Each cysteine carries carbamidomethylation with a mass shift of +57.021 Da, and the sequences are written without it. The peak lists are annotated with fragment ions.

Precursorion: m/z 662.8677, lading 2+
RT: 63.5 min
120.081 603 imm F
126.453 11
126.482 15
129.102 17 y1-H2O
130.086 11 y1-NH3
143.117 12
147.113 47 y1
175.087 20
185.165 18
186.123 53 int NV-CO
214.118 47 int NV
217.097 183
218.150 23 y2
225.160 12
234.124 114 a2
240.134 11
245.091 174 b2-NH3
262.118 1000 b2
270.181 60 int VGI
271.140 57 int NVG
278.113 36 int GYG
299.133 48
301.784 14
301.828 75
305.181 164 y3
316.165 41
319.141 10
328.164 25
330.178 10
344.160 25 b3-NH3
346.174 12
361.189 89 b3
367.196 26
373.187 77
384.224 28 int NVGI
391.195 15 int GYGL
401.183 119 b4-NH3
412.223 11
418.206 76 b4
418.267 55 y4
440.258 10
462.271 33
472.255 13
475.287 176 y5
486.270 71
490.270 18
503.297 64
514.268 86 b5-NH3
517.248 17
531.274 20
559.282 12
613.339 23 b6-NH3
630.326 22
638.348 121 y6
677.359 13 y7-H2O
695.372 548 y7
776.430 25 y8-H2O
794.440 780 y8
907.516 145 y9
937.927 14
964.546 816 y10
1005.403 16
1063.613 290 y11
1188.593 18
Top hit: FNVGIVGYGLSAK
Assignment confidence: 99%
PTMs: none
Chemical formula: C62H97N15O17
Calculated monoisotopic mass: 1323.7187 Da
Share of listed intensity explained: 86%
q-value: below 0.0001
Taxon: Sordaria macrospora

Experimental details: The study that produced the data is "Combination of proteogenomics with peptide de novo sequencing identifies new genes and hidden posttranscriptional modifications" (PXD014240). This sample is of Sordaria macrospora origin. Sample conditions: strain: R19027 (wild type); genotype: wild type; genome: PRJNA391581; material: mycelium; time: 7 days; medium: BMM liquid medium; method: trypsin digestion, pH 8. The sample was digested using trypsin.